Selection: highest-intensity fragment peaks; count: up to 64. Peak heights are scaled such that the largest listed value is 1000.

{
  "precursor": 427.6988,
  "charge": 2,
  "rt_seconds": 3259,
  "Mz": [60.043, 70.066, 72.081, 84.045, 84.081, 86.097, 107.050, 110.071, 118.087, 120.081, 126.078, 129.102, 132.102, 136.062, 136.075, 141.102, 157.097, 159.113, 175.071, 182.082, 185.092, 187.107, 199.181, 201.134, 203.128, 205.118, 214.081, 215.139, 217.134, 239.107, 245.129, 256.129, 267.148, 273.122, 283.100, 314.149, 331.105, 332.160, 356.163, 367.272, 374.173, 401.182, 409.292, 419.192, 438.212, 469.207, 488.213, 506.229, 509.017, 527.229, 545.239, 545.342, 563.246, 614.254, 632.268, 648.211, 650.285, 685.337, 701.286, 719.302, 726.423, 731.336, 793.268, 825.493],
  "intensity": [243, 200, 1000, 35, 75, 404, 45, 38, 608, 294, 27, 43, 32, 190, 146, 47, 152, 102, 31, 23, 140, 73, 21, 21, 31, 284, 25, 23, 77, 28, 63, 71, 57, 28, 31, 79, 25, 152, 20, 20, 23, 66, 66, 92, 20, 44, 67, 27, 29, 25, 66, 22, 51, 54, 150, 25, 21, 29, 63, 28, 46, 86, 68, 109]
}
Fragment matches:
118.09	y1
205.12	y2
185.09	b2
332.16	b3
419.19	b4
506.23	b5
563.25	b6
187.11	y2-H2O
314.15	b3-H2O
401.18	b4-H2O
488.21	b5-H2O
545.24	b6-H2O
632.27	b7-H2O
719.30	b8-H2O
157.10	a2
175.07	internal SS
217.13	internal PF-CO
245.13	internal PF
70.07	imm P
72.08	imm V
120.08	imm F
Call: SPFSSGSSV - 0.99
Elemental formula: C36H55N9O15
Theoretical neutral mass: 853.3818 Da
Mass error: +1.5 ppm
Share of listed intensity explained: 59%
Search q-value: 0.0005
Protein match: Neuron navigator 2 (NAV2, Q8IVL1)
Location: 1549-1557
Taxon: Homo sapiens

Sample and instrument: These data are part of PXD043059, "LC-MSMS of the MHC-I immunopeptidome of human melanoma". The sample is from Homo sapiens. Experimental condition: extract: MHC class I immunoprecipitated peptides. No protease was added before measurement. Instrument | orbitrap.